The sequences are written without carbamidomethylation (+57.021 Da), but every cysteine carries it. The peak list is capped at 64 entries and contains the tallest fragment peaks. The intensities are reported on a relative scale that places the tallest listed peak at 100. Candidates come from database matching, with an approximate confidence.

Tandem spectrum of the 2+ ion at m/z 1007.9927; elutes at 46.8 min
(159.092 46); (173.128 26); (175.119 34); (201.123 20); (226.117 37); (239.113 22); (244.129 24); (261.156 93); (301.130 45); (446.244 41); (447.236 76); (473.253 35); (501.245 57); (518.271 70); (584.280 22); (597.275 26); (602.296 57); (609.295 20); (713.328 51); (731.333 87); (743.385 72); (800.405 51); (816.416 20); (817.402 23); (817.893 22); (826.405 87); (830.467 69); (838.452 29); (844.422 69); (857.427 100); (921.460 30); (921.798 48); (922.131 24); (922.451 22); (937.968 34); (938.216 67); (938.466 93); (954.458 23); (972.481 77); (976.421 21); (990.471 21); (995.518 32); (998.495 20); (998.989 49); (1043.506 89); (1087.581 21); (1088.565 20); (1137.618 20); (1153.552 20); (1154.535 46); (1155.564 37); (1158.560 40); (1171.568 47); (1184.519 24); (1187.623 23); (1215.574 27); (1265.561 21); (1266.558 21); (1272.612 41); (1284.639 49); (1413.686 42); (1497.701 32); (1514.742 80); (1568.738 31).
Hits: {"SLYHTEIQWGGPGAAWNK": 0.99}
Precursor error: +0.6 ppm; Bonds covered: 13 of 17; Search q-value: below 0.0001; Species: Frankia alni; Neutral mass: 2013.971 Da
Fragment annotation:
(159.092 46) immonium W; (173.128 26) a2; (175.119 34) n/a; (201.123 20) b2; (226.117 37) PGA internal; (239.113 22) HT internal; (244.129 24) y2-NH3; (261.156 93) y2; (301.130 45) YH internal; (446.244 41) n/a; (447.236 76) y3; (473.253 35) a4; (501.245 57) b4; (518.271 70) y4; (584.280 22) b5-H2O; (597.275 26) PGAAWN internal; (602.296 57) b5; (609.295 20) n/a; (713.328 51) b6-H2O; (731.333 87) b6; (743.385 72) y7; (800.405 51) y8; (816.416 20) n/a; (817.402 23) y15-H2O^2+; (817.893 22) y15-NH3^2+; (826.405 87) y15^2+; (830.467 69) n/a; (838.452 29) n/a; (844.422 69) b7; (857.427 100) y9; (921.460 30) n/a; (921.798 48) n/a; (922.131 24) n/a; (922.451 22) n/a; (937.968 34) n/a; (938.216 67) n/a; (938.466 93) n/a; (954.458 23) b8-H2O; (972.481 77) b8; (976.421 21) n/a; (990.471 21) n/a; (995.518 32) n/a; (998.495 20) n/a; (998.989 49) prec-H2O^2+; (1043.506 89) y10; (1087.581 21) n/a; (1088.565 20) n/a; (1137.618 20) n/a; (1153.552 20) n/a; (1154.535 46) y11-NH3; (1155.564 37) n/a; (1158.560 40) b9; (1171.568 47) y11; (1184.519 24) n/a; (1187.623 23) n/a; (1215.574 27) b10; (1265.561 21) n/a; (1266.558 21) n/a; (1272.612 41) b11; (1284.639 49) y12; (1413.686 42) y13; (1497.701 32) b14; (1514.742 80) y14; (1568.738 31) b15.

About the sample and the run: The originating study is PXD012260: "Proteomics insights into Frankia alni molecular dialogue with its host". The sample analysed here came from Frankia alni ACN14a. Sample details: strain: ACN14a. Peptides were generated by digestion with trypsin. Tandem mass spectra were obtained on Q Exactive.